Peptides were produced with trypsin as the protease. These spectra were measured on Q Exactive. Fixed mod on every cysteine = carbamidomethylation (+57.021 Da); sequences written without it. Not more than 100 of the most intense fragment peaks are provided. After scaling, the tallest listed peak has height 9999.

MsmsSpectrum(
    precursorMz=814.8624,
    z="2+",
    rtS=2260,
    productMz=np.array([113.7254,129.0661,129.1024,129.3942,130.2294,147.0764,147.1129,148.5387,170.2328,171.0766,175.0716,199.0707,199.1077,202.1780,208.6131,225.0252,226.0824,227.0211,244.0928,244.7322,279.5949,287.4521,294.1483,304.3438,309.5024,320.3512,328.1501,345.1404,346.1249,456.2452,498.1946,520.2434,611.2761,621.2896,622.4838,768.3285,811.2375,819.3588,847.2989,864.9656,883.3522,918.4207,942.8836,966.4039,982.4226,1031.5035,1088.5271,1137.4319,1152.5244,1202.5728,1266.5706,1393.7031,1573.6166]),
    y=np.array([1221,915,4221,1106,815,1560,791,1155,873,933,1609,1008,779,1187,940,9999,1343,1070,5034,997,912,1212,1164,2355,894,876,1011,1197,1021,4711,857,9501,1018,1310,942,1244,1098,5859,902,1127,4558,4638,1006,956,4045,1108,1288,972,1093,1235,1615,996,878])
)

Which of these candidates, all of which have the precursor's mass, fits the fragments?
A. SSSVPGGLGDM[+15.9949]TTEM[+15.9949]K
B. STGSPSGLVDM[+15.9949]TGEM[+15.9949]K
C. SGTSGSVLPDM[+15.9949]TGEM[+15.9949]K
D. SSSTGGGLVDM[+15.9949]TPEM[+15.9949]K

Pick D, SSSTGGGLVDM[+15.9949]TPEM[+15.9949]K.

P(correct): 0.99
Marked peaks: 147.1129 (y1), 294.1483 (y2), 520.2434 (y4), 621.2896 (y5), 768.3285 (y6), 883.3522 (y7), 982.4226 (y8), 1152.5244 (y10), 1266.5706 (y12), 175.0716 (b2), 129.1024 (y1-H2O), 456.2452 (y4-CH4SO), 819.3588 (y7-CH4SO), 918.4207 (y8-CH4SO), 1031.5035 (y9-CH4SO), 1088.5271 (y10-CH4SO), 1202.5728 (y12-CH4SO), 244.0928 (b3-H2O), 345.1404 (b4-H2O), 147.0764 (a2), 328.1501 (internal-TPE)